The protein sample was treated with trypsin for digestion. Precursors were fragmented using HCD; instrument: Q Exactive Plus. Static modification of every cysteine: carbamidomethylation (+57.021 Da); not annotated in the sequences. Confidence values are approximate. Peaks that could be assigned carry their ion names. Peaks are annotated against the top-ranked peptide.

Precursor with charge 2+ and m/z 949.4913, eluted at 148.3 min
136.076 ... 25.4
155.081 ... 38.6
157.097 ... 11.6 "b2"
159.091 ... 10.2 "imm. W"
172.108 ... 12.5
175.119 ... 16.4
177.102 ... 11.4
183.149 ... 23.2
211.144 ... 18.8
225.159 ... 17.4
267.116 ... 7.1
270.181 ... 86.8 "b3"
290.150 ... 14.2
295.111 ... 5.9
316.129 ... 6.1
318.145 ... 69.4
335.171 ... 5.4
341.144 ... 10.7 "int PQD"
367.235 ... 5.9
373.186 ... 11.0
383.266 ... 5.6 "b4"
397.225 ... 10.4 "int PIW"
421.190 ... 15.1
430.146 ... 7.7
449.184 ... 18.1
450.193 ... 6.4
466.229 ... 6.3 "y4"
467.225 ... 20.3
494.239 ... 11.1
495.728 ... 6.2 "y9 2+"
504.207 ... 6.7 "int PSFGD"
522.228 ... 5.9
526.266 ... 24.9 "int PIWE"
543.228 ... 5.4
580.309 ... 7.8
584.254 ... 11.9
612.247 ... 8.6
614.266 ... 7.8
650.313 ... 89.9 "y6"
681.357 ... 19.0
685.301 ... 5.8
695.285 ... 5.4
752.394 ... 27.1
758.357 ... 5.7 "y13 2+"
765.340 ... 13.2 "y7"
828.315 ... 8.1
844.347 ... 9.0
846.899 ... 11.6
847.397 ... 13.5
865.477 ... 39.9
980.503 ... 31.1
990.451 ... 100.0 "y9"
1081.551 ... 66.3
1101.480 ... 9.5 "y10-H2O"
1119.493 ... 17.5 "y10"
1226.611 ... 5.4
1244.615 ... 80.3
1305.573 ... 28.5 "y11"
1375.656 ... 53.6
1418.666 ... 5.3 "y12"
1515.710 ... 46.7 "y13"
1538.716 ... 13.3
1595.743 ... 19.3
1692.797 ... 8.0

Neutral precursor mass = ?
1896.968 Da; that is (m/z − 1.00728) times 2.

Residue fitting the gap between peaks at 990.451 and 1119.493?
The gap comes to 129.042. The residue that fits is glutamate (E), residue mass 129.043.

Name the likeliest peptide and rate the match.
GVILPIWEPQDPSFGDK, 99%
Looks chimeric with: GFPGYMYTDLATIYER/2 at m/z 948.95, with y1 175.119, y3 467.225, y4 580.309, y5 681.357, y6 752.394, y7 865.477, y8 980.503, y9 1081.551, y10 1244.615, y11 1375.656, y12 1538.716, y13 1595.743, y14 1692.797